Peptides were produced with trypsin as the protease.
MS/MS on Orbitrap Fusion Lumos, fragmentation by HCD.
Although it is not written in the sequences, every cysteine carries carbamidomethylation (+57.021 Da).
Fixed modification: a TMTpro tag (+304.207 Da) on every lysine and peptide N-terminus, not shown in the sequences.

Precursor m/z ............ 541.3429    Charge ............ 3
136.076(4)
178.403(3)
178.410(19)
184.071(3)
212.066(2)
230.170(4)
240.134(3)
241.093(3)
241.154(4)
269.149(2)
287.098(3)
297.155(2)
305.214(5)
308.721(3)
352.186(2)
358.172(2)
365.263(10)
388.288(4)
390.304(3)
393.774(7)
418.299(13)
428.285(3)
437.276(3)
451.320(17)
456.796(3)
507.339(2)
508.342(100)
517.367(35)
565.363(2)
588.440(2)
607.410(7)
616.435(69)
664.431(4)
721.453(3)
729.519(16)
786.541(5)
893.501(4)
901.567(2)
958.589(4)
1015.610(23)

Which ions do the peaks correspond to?
451.320	y1 +K
508.342	y2 +G
607.410	y3 +V
664.431	y4 +G
721.453	y5 +G
893.501	y7 +GS[+27.9949]
418.299	b1 +L
517.367	b2 +V
616.435	b3 +V
729.519	b4 +L
786.541	b5 +G
901.567	b6 +S[+27.9949]
958.589	b7 +G
1015.610	b8 +G
390.304	a1
588.440	a3
287.098	internal GS[+27.9949]GG
305.214	cleaved tag

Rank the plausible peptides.
LVVLGS[+27.9949]GGVGK
Confidence in the match: probable, 90%
Close rivals: n/a

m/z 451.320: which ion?
The peak at m/z 451.320 belongs to y1, i.e. the last residue (K), charge 1+.